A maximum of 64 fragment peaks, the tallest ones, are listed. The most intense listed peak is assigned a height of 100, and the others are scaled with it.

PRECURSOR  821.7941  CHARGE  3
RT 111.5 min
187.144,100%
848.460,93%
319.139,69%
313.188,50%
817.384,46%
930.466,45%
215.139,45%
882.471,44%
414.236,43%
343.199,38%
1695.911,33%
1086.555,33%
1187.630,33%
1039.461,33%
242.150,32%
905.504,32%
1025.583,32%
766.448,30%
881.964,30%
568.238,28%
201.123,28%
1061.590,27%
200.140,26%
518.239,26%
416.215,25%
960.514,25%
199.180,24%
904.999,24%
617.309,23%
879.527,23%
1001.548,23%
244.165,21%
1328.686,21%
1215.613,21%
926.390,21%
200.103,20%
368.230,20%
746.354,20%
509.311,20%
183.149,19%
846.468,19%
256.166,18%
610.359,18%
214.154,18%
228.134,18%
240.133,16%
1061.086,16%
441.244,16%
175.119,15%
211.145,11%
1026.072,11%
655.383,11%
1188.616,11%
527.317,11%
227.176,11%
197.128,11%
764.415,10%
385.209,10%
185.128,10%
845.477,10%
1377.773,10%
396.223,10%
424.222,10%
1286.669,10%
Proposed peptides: {"TLQALQIPAAKLEGVLAEVAQHY": 0.99}
Calculated monoisotopic mass: 2462.3533 Da | Error: +2.9 ppm | Bonds covered: 16 of 22 | Protein: Ras GTPase-activating-like protein IQGAP1 (IQGAP1, P46940) | Taxon: Homo sapiens | Stretches of unproven order: T1-L2, P8-A9, A10-K11, G14-V15, A20-Q21, H22-Y23
Fragment ions:
187.144,100% [a2]
848.460,93% [y16(2+)]
319.139,69% [y2]
313.188,50% [int(LQA)]
817.384,46% [y7]
930.466,45% [y8]
215.139,45% [b2]
882.471,44% [?]
414.236,43% [b4]
343.199,38% [b3]
1695.911,33% [y16]
1086.555,33% [y10]
1187.630,33% [?]
1039.461,33% [?]
242.150,32% [int(LQ)]
905.504,32% [y17(2+) iso1]
1025.583,32% [y19(2+)]
766.448,30% [?]
881.964,30% [?]
568.238,28% [?]
201.123,28% [?]
1061.590,27% [y20(2+) iso1]
200.140,26% [int(AK)]
518.239,26% [y4]
416.215,25% [?]
960.514,25% [y18-NH3(2+)]
199.180,24% [?]
904.999,24% [y17(2+)]
617.309,23% [y5]
879.527,23% [?]
1001.548,23% [?]
244.165,21% [?]
1328.686,21% [y12]
1215.613,21% [y11]
926.390,21% [?]
200.103,20% [int(QA)]
368.230,20% [int(PAAK)]
746.354,20% [y6]
509.311,20% [b5-H2O]
183.149,19% [int(IP-CO)]
846.468,19% [?]
256.166,18% [?]
610.359,18% [int(PAAKLE)]
214.154,18% [int(LQ-CO)]
228.134,18% [?]
240.133,16% [int(PAA)]
1061.086,16% [y20(2+)]
441.244,16% [int(QALQ)]
175.119,15% [?]
211.145,11% [int(IP)]
1026.072,11% [?]
655.383,11% [b6]
1188.616,11% [?]
527.317,11% [b5]
227.176,11% [?]
197.128,11% [b2-H2O]
764.415,10% [y14(2+)]
385.209,10% [?]
185.128,10% [int(AL)]
845.477,10% [?]
1377.773,10% [?]
396.223,10% [b4-H2O]
424.222,10% [?]
1286.669,10% [?]

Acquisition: Derived from Homo sapiens. Sample details: material: lung tissue; clinical group: adjacent non-malignant lung tissue; method: nanoLC-MS/MS, Q Exactive Plus, data-dependent, label-free. Which fragmentation method? HCD.